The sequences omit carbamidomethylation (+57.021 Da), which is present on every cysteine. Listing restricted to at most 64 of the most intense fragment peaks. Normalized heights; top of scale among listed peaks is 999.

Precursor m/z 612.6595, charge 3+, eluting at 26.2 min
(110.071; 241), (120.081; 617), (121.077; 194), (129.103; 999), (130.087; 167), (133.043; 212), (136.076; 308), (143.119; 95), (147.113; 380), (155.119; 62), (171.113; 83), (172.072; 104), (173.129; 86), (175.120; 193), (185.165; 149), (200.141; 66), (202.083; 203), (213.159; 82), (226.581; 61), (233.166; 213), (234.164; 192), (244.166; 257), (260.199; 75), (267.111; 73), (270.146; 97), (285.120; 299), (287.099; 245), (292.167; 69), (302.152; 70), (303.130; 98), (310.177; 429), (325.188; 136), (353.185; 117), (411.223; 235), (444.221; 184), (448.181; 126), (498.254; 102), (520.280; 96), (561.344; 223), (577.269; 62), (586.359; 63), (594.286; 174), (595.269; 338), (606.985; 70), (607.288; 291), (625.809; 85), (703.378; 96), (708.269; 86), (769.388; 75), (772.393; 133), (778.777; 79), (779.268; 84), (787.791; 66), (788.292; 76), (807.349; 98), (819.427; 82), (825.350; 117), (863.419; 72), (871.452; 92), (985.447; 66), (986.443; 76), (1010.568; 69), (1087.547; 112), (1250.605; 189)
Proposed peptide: KAVSTVYN(-17.03)GEDKPGFLK (prob. 35%)
Fragment matches: 147.113 is y(1); 260.199 is y(2); 561.344 is y(5); 1087.547 is y(10); 1250.605 is y(11); 625.809 is y(11)(2+); 769.388 is y(14)(2+); 200.141 is b(2); 586.359 is b(6); 129.103 is y(1)-18; 130.087 is y(1)-17; 606.985 is precursor-17(3+); 302.152 is internal PGF; 120.081 is Imm-F; 136.076 is Imm-Y

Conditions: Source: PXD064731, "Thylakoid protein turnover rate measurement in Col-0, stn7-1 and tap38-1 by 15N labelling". The sample was obtained from Arabidopsis thaliana. The study asks how state transitions affect thylakoid protein turnover in Arabidopsis. In vivo 15N labelling was used to measure turnover rates in wild type Col-0 and in stn7-1 and tap38-1 knockout mutants, which are locked in State I and State II respectively. Only two wild-type runs, at labelling time points T0 and T1, are present here. Experimental condition: strain: Col-0; genotype: wild type; treatment: 15N metabolic labelling. Digestion enzyme: trypsin. These are HCD spectra acquired on Orbitrap Exploris 240.